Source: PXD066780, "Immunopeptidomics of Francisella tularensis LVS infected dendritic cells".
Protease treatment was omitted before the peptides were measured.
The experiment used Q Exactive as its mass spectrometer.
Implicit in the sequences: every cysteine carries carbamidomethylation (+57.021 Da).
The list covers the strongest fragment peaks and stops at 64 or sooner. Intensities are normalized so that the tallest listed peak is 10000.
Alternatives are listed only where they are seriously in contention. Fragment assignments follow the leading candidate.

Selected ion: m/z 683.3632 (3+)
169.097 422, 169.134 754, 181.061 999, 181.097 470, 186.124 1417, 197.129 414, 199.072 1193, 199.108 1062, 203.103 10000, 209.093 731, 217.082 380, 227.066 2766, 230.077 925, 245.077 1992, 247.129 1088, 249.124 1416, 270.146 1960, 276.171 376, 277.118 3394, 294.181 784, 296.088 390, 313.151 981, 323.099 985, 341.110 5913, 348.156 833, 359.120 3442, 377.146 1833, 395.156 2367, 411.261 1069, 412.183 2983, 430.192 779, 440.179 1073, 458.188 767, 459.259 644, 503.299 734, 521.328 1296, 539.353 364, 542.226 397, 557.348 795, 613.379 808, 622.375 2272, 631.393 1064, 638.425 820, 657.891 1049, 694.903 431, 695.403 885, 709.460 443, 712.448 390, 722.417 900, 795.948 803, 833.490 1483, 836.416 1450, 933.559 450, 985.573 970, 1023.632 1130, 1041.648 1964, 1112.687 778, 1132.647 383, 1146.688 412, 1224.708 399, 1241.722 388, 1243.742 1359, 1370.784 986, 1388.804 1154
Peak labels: int AP 169.097, int PT-18 181.097, int PT 199.108, y2 203.103, a2 217.082, b2-18 227.066, int DN 230.077, b2 245.077, int FE-28 249.124, int APT 270.146, int FK 276.171, int FE 277.118, y3-18 313.151, b3-18 341.110, int FEA 348.156, b3 359.120, int PTLV 411.261, a4 430.192, b4-18 440.179, b4 458.188, y4 459.259, int VFKQ 503.299, int PTLVK 539.353, y11^2 622.375, int PTLVKV 638.425, y12^2 657.891, y13^2 722.417, y14^2 795.948, y7 833.490, y10 1146.688, y11 1243.742
Suggested sequence: EDNVFEAPTLVKVFKQPS, probability 0.99
Calculated monoisotopic mass: 2047.0626 Da
Intensity explained: 61%
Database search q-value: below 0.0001
Source protein: CD166 antigen (Alcam, Q61490)
Location: 118-135
Organism: Mus musculus
Observed mass: 2047.068 Da